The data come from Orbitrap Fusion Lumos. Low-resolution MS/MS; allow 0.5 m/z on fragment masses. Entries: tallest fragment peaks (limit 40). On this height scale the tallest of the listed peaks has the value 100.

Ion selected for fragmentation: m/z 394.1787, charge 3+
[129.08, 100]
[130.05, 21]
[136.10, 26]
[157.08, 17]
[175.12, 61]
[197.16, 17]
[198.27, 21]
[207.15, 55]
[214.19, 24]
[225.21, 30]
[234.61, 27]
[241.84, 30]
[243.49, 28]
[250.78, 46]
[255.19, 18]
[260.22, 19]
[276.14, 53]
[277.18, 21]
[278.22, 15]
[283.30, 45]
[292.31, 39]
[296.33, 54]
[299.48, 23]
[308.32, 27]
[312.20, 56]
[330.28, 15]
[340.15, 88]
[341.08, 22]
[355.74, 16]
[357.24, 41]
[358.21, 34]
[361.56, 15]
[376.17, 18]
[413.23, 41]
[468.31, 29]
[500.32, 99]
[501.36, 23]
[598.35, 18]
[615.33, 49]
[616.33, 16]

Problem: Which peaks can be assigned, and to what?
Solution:
m/z 175.12: y1 +R
m/z 276.14: y2 +T
m/z 413.23: y3 +H
m/z 207.15: y3^2+
m/z 500.32: y4 +S
m/z 615.33: y5 +D
m/z 308.32: y5^2+
m/z 214.19: b2 +RG
m/z 197.16: b2-17
m/z 340.15: b4-98
m/z 468.31: b5-98
m/z 234.61: b5-98^2+
m/z 292.31: b6-98^2+
m/z 129.08: a1
m/z 157.08: y1-18 or b5-98^3+
m/z 361.56: precursor-98^3+
m/z 501.36: y4 isotope
m/z 616.33: y5 isotope

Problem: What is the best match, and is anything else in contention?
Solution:
* RGS[+79.9663]GKDSHTR - secure

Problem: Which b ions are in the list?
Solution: b2.

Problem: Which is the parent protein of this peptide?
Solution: Myelin basic protein (Mbp, P04370), residues 186 to 195.